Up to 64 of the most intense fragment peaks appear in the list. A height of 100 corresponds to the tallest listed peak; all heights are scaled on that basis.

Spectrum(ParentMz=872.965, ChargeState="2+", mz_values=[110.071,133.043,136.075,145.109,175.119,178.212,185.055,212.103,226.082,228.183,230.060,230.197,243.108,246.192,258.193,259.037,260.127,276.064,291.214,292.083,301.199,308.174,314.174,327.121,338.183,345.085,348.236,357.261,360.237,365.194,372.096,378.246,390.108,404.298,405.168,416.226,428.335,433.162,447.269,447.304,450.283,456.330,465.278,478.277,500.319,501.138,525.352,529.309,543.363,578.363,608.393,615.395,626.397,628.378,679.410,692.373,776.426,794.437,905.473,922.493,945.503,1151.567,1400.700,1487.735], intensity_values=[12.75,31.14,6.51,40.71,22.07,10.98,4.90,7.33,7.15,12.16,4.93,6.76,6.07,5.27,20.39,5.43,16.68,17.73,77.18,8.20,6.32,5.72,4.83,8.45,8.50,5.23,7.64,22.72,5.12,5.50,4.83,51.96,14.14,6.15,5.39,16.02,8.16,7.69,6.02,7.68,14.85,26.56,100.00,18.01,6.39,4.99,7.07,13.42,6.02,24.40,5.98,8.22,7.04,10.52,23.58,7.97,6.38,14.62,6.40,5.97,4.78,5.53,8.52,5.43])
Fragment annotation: 175.119 y_1+; 945.503 y_8+; 1400.700 y_12+; 1487.735 y_13+; 258.193 b_1+; 230.197 a_1+; 145.109 whole tag
Plausible peptides: {"(itraq4)-LSPETQSAIEQEIR": "90%"}
Modifications: an iTRAQ 4-plex tag on the N-terminus; Formula: C71[13C]3H125N20[15N]O27; Theoretical neutral mass: 1743.9125 Da; Intensity explained: 12%; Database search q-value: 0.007; Species: Mus musculus

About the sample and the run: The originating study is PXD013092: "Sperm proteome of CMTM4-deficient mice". The sample is from Mus musculus. The sample: material: sperm; itraq mix: Cmtm4 knockout and wild type. The protease used was trypsin. Data were collected on Q Exactive.